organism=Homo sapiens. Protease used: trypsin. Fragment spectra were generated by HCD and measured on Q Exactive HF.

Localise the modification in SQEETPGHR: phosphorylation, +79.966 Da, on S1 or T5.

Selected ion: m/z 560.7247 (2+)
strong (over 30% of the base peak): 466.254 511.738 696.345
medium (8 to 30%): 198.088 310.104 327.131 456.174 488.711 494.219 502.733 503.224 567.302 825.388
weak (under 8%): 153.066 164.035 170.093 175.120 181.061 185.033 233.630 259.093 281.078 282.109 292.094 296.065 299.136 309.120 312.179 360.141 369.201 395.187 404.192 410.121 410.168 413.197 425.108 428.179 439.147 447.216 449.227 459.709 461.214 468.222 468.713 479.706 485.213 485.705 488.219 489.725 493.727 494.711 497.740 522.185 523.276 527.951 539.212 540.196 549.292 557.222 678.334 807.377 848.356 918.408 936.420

Compatible with y5 at 567.302, y6 at 696.345 and y7 at 825.388: S1. Not compatible: T5. The modification is on S1: S[+79.9663]QEETPGHR.

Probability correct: 0.99
Explained peaks:
- 175.12: y1
- 198.09: b2-H3PO4
- 233.63: y4++
- 259.09: internal EE
- 296.07: b2
- 312.18: y2
- 327.13: b3-H3PO4
- 360.14: internal EET
- 369.20: y3
- 404.19: y7-H2O++
- 413.20: y7++
- 425.11: b3
- 449.23: y4-NH3
- 456.17: b4-H3PO4
- 466.25: y4
- 468.22: y8-H2O++
- 468.71: y8-NH3++
- 511.74: precursor-H3PO4++
- 549.29: y5-H2O
- 557.22: b5-H3PO4
- 567.30: y5
- 678.33: y6-H2O
- 696.35: y6
- 807.38: y7-H2O
- 825.39: y7
- 848.36: b8-H3PO4
- 936.42: y8-NH3